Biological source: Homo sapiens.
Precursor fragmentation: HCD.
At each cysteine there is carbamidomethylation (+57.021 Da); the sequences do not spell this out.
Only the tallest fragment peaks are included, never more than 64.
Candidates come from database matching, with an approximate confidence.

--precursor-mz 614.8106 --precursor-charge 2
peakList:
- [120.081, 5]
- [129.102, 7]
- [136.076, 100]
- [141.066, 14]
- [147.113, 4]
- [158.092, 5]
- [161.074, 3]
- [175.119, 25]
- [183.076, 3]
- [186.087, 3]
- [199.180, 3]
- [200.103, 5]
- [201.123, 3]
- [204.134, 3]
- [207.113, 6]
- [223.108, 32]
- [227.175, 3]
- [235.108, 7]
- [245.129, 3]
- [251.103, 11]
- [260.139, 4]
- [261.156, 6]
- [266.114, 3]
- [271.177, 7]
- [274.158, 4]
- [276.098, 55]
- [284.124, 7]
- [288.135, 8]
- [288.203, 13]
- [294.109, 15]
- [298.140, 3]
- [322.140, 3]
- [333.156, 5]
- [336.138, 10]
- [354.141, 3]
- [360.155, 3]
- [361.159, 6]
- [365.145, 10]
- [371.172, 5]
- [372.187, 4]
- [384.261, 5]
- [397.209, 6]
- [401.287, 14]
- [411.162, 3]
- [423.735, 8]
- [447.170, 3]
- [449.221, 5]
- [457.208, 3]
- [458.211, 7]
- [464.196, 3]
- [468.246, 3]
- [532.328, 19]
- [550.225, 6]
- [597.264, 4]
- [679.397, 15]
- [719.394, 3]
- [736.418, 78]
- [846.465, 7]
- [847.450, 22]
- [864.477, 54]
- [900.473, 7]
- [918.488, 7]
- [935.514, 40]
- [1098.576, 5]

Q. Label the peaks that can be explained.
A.
m/z 175.119: y1 +R
m/z 288.203: y2 +L
m/z 401.287: y3 +L
m/z 532.328: y4 +M
m/z 679.397: y5 +F
m/z 736.418: y6 +G
m/z 864.477: y7 +Q
m/z 935.514: y8 +A
m/z 1098.576: y9 +Y
m/z 294.109: b2 +[Carbamyl]-SY
m/z 365.145: b3 +A
m/z 550.225: b5 +QG
m/z 158.092: y1-NH3
m/z 271.177: y2-NH3
m/z 384.261: y3-NH3
m/z 719.394: y6-NH3
m/z 847.450: y7-NH3
m/z 918.488: y8-NH3
m/z 276.098: b2-H2O
m/z 266.114: a2
m/z 186.087: QG internal
m/z 199.180: LL-CO internal
m/z 200.103: AQ internal
m/z 207.113: YA-CO internal
m/z 227.175: LL internal
m/z 235.108: YA internal
m/z 333.156: QGF internal
m/z 336.138: GFM internal
m/z 449.221: GFML internal
m/z 464.196: QGFM internal
m/z 120.081: imm(F)
m/z 136.076: imm(Y)

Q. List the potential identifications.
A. [Carbamyl]-SYAQGFMLLR
ID confidence: 99%

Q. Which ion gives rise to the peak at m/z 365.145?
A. The peak at m/z 365.145 is the ion b3, which here means the first 3 residues (SYA), charge 1+.

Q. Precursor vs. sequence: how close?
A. The theoretical m/z is 614.8108, which gives an error of -0.3 ppm.